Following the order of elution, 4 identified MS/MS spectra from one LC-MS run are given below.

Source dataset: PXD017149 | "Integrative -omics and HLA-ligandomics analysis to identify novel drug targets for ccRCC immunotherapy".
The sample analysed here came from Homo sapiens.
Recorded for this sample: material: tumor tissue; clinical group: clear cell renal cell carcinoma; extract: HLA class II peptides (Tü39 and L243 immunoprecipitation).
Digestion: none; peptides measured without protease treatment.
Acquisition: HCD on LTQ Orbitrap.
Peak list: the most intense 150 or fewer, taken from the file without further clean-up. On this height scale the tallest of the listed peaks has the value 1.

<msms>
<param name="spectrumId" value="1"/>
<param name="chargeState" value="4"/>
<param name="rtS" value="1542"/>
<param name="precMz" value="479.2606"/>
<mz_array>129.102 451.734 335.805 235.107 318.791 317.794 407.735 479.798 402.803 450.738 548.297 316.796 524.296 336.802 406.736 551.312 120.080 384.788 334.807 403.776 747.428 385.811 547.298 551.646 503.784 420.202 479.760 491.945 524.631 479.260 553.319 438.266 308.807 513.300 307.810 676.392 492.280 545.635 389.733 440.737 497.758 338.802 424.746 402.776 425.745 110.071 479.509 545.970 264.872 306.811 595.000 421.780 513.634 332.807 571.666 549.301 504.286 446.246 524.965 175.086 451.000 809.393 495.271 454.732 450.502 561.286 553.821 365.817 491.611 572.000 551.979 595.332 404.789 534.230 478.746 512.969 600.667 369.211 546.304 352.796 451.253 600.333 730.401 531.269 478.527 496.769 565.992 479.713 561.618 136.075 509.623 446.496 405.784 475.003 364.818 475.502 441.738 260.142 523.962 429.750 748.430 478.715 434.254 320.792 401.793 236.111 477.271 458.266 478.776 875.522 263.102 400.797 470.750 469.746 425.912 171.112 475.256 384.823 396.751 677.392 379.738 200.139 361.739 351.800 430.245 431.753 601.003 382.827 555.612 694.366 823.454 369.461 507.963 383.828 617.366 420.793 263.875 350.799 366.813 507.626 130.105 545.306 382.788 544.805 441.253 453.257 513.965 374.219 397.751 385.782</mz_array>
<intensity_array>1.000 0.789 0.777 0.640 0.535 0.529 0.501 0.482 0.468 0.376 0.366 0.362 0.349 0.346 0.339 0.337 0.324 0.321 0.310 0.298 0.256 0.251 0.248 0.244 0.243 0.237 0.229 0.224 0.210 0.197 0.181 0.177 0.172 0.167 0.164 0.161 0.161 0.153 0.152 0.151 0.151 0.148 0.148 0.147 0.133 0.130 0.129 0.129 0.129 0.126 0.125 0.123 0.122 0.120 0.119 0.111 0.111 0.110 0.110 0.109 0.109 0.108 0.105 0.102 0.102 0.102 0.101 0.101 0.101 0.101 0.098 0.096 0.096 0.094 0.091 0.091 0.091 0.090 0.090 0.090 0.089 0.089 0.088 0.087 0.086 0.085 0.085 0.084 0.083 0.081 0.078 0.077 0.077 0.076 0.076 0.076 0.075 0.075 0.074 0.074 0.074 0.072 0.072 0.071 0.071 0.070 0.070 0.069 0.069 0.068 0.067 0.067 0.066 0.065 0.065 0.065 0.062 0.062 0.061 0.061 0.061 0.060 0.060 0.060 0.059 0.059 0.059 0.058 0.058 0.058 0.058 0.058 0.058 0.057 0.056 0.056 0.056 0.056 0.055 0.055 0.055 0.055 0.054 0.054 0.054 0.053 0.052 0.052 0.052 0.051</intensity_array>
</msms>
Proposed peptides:
1) DFDRFKVMKAKKMRN [firm]
Assigned peaks: Imm-F = 120.08 | a2 = 235.11 | a2 isotope = 236.11 | b2 = 263.10 | y9^3 = 369.21 | y6^2 = 374.22 | y3 = 420.20 | y7-17^2 = 429.75 | VMKA internal = 430.25 | y7^2 = 438.27 | y14^4 = 450.50 | b7^2 = 454.73 | p-17^4 = 475.00 | p-17^4 isotope = 475.26 | p-17^4 2nd isotope = 475.50 | p^4 = 479.26 | p^4 isotope = 479.51 | p^4 2nd isotope = 479.76 | y8-17^2 = 495.27 | y8^2 = 503.78 | y8^2 isotope = 504.29 | y12^3 = 512.97 | y12^3 isotope = 513.30 | y12^3 2nd isotope = 513.63 | y12^3 3rd isotope = 513.97 | y4-17 = 531.27 | b4 = 534.23 | y9-17^2 = 544.81 | y9-17^2 isotope = 545.31 | DRFK internal = 547.30 | y4 = 548.30 | y4 isotope = 549.30 | y13^3 = 551.31 | y13^3 isotope = 551.65 | y13^3 2nd isotope = 551.98 | y9^2 = 553.32 | y9^2 isotope = 553.82 | y14^3 = 600.33 | y14^3 isotope = 600.67 | y14^3 2nd isotope = 601.00 | y10^2 = 617.37 | y5 = 676.39 | y5 isotope = 677.39 | y6-17 = 730.40 | y6 = 747.43 | y6 isotope = 748.43 | b6 = 809.39 | y7 = 875.52

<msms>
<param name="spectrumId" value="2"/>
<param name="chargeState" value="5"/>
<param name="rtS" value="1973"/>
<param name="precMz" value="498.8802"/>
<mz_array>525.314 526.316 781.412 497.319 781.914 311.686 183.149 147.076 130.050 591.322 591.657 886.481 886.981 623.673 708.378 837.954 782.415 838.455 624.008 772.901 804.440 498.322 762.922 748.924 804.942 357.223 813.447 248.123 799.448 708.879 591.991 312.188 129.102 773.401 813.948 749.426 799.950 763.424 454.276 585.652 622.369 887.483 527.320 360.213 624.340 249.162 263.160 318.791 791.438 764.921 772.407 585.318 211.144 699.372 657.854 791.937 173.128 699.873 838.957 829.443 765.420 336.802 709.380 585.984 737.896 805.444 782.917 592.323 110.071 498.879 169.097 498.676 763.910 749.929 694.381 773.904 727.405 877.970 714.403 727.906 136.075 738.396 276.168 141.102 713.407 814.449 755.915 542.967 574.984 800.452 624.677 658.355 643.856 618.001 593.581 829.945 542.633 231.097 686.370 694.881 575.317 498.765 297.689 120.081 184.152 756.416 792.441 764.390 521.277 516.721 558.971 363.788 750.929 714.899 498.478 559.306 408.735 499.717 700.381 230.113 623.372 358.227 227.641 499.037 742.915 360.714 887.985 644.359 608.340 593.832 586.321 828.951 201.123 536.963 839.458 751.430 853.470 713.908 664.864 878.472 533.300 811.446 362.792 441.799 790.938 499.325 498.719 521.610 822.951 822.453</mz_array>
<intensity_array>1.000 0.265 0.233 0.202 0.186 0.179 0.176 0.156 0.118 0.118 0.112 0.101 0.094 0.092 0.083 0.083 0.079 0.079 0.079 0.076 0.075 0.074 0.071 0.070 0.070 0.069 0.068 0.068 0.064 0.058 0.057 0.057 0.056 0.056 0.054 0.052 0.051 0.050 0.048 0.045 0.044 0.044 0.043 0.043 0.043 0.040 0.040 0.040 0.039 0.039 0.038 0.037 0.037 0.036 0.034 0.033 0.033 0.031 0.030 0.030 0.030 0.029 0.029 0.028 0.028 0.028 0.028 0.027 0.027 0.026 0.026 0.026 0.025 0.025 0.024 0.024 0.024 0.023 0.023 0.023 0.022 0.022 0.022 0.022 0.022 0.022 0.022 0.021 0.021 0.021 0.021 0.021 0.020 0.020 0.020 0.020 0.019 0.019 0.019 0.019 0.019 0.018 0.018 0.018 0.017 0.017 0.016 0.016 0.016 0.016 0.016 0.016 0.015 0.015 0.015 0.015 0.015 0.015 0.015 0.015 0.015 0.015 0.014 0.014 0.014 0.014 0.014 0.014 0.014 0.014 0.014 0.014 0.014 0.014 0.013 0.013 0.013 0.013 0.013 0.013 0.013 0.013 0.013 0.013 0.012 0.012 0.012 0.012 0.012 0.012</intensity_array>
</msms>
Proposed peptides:
1) SLRPAPPPISGGGYRARPAKAAATQ [good]
Assigned peaks: y1-17 = 130.05 | Imm-Y = 136.08 | PA-28 internal = 141.10 | y1 = 147.08 | PA internal = 169.10 | a2 = 173.13 | PI-28 internal = 183.15 | PI-28 internal isotope = 184.15 | b2 = 201.12 | PI internal = 211.14 | b4^2 = 227.64 | y2-18 = 230.11 | y2-17 = 231.10 | y2 = 248.12 | b5^2 = 263.16 | b6^2 = 311.69 | b6^2 isotope = 312.19 | b3 = 357.22 | b3 isotope = 358.23 | b7^2 = 360.21 | b7^2 isotope = 360.71 | b8^2 = 408.74 | b4 = 454.28 | a5 = 497.32 | a5 isotope = 498.32 | p^5 = 498.88 | y16^3 = 521.28 | y16^3 isotope = 521.61 | b5 = 525.31 | b5 isotope = 526.32 | b5 2nd isotope = 527.32 | y17^3 = 558.97 | y17^3 isotope = 559.31 | b13-18^2 = 585.32 | y18^3 = 591.32 | y18^3 isotope = 591.66 | y18^3 2nd isotope = 591.99 | y18^3 3rd isotope = 592.32 | b6 = 622.37 | b6 isotope = 623.37 | y19^3 = 623.67 | y19^3 isotope = 624.01 | y19^3 2nd isotope = 624.34 | y19^3 3rd isotope = 624.68 | y12-17^2 = 643.86 | y12-17^2 isotope = 644.36 | y15^2 = 737.90 | y15^2 isotope = 738.40 | y16-18^2 = 772.41 | y16-17^2 = 772.90 | y16-17^2 isotope = 773.40 | y16-17^2 2nd isotope = 773.90 | y16^2 = 781.41 | y16^2 isotope = 781.91 | y16^2 2nd isotope = 782.42 | y16^2 3rd isotope = 782.92 | b8-17 = 799.45 | b8-17 isotope = 800.45 | y17-18^2 = 828.95 | y17-17^2 = 829.44 | y17-17^2 isotope = 829.95 | y17^2 = 837.95 | y17^2 isotope = 838.46 | y17^2 2nd isotope = 838.96 | y17^2 3rd isotope = 839.46 | y18-17^2 = 877.97 | y18-17^2 isotope = 878.47 | y18^2 = 886.48 | y18^2 isotope = 886.98 | y18^2 2nd isotope = 887.48 | y18^2 3rd isotope = 887.99

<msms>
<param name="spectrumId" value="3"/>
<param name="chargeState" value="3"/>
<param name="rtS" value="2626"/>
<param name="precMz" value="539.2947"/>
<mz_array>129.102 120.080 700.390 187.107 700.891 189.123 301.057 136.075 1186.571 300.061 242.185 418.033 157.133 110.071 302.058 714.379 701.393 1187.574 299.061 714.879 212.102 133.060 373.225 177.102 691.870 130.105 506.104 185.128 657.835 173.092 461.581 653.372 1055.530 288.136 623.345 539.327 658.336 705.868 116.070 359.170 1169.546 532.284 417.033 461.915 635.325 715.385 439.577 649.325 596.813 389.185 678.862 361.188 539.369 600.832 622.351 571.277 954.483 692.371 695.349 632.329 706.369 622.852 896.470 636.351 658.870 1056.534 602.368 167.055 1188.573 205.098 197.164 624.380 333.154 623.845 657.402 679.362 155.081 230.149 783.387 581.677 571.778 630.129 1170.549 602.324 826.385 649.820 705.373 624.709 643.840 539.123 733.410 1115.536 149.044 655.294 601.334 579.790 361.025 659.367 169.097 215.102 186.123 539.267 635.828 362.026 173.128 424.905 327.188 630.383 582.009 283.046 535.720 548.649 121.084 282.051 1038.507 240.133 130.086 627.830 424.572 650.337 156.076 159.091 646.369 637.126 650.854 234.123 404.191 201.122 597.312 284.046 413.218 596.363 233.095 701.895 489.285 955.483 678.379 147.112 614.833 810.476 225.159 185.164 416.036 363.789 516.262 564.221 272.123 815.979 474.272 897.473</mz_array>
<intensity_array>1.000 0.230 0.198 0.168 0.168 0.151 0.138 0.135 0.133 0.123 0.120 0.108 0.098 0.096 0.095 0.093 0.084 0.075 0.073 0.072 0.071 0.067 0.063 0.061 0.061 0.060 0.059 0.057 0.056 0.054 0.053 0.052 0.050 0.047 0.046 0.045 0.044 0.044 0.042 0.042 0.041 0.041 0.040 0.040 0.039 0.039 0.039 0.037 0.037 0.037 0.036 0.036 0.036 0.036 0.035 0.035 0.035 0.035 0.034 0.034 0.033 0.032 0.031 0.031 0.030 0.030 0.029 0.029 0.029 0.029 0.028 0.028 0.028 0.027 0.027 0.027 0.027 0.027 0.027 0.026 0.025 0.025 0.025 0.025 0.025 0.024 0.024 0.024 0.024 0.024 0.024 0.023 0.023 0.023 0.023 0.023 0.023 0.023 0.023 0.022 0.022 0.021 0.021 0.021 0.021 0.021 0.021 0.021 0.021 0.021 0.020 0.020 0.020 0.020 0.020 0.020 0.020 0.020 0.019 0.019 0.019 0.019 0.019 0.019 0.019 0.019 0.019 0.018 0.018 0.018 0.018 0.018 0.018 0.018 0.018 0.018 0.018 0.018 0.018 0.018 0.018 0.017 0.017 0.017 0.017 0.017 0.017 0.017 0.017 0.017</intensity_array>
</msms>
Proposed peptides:
1) IKMTKMYKGFQALG [firm]
Assigned peaks: Imm-F = 120.08 | Imm-F isotope = 121.08 | Imm-Y = 136.08 | y2 = 189.12 | b2-17 = 225.16 | b2 = 242.19 | b3 = 373.23 | b4 = 474.27 | b5 = 602.37 | b10^2 = 614.83 | b11^2 = 678.86 | b11^2 isotope = 679.36 | b12-18^2 = 705.37 | b12-17^2 = 705.87 | b12-17^2 isotope = 706.37 | b12^2 = 714.38 | b12^2 isotope = 714.88 | b12^2 2nd isotope = 715.39 | b6 = 733.41 | b7 = 896.47 | b7 isotope = 897.47

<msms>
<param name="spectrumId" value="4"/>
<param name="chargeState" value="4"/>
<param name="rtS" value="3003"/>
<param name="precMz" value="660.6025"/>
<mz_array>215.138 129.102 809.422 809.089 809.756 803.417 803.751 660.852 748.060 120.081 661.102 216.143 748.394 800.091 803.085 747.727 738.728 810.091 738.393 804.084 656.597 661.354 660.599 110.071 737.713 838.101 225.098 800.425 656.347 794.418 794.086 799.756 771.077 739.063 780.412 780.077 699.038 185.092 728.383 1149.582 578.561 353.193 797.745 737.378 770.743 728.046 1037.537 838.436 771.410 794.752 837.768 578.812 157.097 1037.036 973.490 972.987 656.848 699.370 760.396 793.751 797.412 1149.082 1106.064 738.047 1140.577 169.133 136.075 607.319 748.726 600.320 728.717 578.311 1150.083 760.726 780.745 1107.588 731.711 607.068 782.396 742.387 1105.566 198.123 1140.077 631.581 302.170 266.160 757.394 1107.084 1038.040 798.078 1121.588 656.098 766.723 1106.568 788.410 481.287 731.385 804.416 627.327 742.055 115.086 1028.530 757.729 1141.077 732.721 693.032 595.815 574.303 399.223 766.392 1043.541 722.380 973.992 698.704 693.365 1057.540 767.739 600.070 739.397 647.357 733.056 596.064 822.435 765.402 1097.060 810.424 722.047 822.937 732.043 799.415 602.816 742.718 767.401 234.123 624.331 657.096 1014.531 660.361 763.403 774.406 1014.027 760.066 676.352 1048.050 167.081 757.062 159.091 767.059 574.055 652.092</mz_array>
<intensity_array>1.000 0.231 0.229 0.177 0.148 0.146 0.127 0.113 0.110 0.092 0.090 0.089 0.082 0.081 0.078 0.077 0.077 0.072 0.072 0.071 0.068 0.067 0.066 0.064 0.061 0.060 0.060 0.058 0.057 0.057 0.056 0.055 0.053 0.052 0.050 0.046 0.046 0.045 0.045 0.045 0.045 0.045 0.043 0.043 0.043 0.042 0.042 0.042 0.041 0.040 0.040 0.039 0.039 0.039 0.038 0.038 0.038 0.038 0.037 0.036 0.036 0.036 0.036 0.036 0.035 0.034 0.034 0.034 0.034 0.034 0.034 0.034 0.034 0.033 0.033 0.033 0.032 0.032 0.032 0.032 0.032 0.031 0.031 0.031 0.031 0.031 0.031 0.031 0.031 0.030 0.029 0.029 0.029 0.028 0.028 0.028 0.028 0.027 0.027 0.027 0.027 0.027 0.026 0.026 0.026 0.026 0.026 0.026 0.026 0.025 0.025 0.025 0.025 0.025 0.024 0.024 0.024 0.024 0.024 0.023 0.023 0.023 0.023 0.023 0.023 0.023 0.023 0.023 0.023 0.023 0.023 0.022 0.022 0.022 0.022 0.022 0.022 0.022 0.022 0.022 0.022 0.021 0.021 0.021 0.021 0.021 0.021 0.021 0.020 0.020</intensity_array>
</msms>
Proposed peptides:
1) KSHKWDRELISERWKNFPSPV [firm]
Assigned peaks: Imm-H = 110.07 | Imm-F = 120.08 | PS-28 internal = 157.10 | Imm-W = 159.09 | PS-18 internal = 167.08 | PS internal = 185.09 | b2-18 = 198.12 | y2 = 215.14 | y2 isotope = 216.14 | SH internal = 225.10 | HK internal = 266.16 | y3 = 302.17 | b3 = 353.19 | y4 = 399.22 | b4 = 481.29 | ERWK internal = 600.32 | b10^2 = 647.36 | p-18^4 = 656.10 | p-17^4 = 656.35 | p-17^4 isotope = 656.60 | p-17^4 2nd isotope = 656.85 | p-17^4 3rd isotope = 657.10 | p^4 = 660.60 | p^4 isotope = 660.85 | p^4 2nd isotope = 661.10 | p^4 3rd isotope = 661.35 | b16^3 = 698.70 | b16^3 isotope = 699.04 | b16^3 2nd isotope = 699.37 | b17^3 = 747.73 | b17^3 isotope = 748.06 | b17^3 2nd isotope = 748.39 | b17^3 3rd isotope = 748.73 | b18^3 = 780.08 | b18^3 isotope = 780.41 | b18^3 2nd isotope = 780.75 | b6 = 782.40 | b19^3 = 809.09 | b19^3 isotope = 809.42 | b19^3 2nd isotope = 809.76 | b19^3 3rd isotope = 810.09 | y20^3 = 837.77 | y20^3 isotope = 838.10 | y20^3 2nd isotope = 838.44